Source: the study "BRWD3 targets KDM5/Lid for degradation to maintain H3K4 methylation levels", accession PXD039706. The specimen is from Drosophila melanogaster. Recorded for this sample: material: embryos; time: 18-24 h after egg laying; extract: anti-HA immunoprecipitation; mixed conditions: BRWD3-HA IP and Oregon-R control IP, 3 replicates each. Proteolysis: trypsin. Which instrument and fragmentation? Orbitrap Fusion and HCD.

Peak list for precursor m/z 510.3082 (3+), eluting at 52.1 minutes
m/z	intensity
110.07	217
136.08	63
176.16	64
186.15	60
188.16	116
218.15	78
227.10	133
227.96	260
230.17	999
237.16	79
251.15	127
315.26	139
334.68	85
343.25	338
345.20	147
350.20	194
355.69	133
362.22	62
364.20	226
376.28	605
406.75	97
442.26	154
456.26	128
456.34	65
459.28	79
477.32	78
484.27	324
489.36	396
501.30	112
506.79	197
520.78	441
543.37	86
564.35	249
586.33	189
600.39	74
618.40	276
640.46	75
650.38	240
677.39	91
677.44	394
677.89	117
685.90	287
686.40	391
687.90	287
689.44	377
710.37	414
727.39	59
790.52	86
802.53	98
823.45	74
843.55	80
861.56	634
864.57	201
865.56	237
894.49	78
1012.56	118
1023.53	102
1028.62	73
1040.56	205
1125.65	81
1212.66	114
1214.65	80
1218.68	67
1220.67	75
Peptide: [+229.1629]-DRPEIAELK[+229.1629]
Reliability: near certain, 99%
Other contenders: none in contention
Calculated monoisotopic mass: 1527.9026 Da
Precursor error: +0.1 ppm
Explained intensity: 46%
Observed mass: 1527.903 Da
Order not shown by the fragments: P3-E4
Fragment assignments:
whole tag: 230.17
b2++: 251.15
b1: 345.20
b4-NH3++: 355.69
b4++: 364.20
y1: 376.28
b6++: 456.26
b2-NH3: 484.27
y2: 489.36
b2: 501.30
b7++: 520.78
y3-H2O: 600.39
y3: 618.40
y4: 689.44
b4-NH3: 710.37
b4: 727.39
y5: 802.53
b5-NH3: 823.45
b6-NH3: 894.49
a7: 1012.56
b7-NH3: 1023.53
y7: 1028.62
b7: 1040.56